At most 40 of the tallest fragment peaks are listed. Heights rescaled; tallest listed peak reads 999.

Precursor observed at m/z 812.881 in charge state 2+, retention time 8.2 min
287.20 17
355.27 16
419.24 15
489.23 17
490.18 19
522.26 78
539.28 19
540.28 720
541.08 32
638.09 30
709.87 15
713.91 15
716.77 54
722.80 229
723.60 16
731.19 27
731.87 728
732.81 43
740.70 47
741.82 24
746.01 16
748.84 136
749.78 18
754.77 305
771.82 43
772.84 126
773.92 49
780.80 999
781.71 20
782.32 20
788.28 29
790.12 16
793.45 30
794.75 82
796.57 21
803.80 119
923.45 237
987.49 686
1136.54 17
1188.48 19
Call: (+229.16)-GPSS(+79.97)PPTTTAPM(+15.99)R
Assignment confidence: 80%
Alternative assignments: (+229.16)-GPS(+79.97)SPPTTTAPM(+15.99)R, 10%
These differ only in where the modification sits.
Protein match: DNA helicase MCM9 (MCM9, Q9NXL9); Location: 1085-1097
Assigned peaks for the leading candidate:
m/z 419.24: y3 +PM(+15.99)R
m/z 793.45: y7
m/z 987.49: y9 +PP
m/z 638.09: b4
m/z 540.28: b4-H3PO4
m/z 803.80: parent-H2O^2+
m/z 541.08: b4-H3PO4 isotope

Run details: Sample species: Homo sapiens. Sample conditions: strain: HEK293T; material: cells; extract: phosphopeptide enrichment (Fe-NTA); fraction: 4. Protease: trypsin. Tandem mass spectra were obtained on Orbitrap Fusion Lumos by means of CID fragmentation. MS2 resolution: low (0.5 m/z tolerance).